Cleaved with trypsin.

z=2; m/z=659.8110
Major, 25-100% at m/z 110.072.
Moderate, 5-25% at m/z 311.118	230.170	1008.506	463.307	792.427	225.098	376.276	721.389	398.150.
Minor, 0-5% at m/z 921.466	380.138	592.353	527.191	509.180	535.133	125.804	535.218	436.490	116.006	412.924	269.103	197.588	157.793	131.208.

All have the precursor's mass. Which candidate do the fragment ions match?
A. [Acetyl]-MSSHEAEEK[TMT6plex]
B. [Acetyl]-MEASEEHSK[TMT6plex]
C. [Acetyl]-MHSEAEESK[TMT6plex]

C
Ion matches (b and y): 1 for A, 2 for B and 10 for C.

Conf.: 0.99
What each peak is: Imm-H (110.072); b2 (311.118); intact tag (230.170); y7 (1008.506); y2 (463.307); y5 (792.427); int(HS) (225.098); y1 (376.276); y4 (721.389); b3 (398.150); y6 (921.466); b3-H2O (380.138); y3 (592.353); b4 (527.191); b4-H2O (509.180)